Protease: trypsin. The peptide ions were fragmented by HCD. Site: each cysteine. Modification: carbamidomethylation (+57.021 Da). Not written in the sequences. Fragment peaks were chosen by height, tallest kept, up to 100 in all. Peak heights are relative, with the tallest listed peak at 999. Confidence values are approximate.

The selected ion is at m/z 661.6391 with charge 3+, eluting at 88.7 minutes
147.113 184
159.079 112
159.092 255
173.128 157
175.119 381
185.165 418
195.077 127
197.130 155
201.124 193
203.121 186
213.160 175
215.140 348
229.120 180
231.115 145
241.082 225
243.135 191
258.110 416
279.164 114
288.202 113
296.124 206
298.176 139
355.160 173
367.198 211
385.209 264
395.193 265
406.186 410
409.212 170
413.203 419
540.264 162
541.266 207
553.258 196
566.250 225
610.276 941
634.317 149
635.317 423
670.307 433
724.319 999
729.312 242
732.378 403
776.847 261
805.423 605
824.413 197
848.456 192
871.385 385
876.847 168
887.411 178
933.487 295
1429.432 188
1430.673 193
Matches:
1. [-17.0265]-QTTVQEIEEAFNGFCAR [0.99]
Mods: cyclisation to pyroglutamate on the N-terminus | Explained intensity: 41% | Bonds covered: 9 of 16 | Observed mass: 1981.895 Da | Order taken from the database: Q1-V4, I7-A10, C15-A16
Ion assignments: 175.119 y1, 195.077 b2-H2O, 296.124 b3-H2O, 385.209 a4, 395.193 b4-H2O, 406.186 y3, 413.203 b4, 541.266 b5, 553.258 y4, 610.276 y5, 670.307 b6, 724.319 y6, 776.847 y13-H2O^2+, 871.385 y7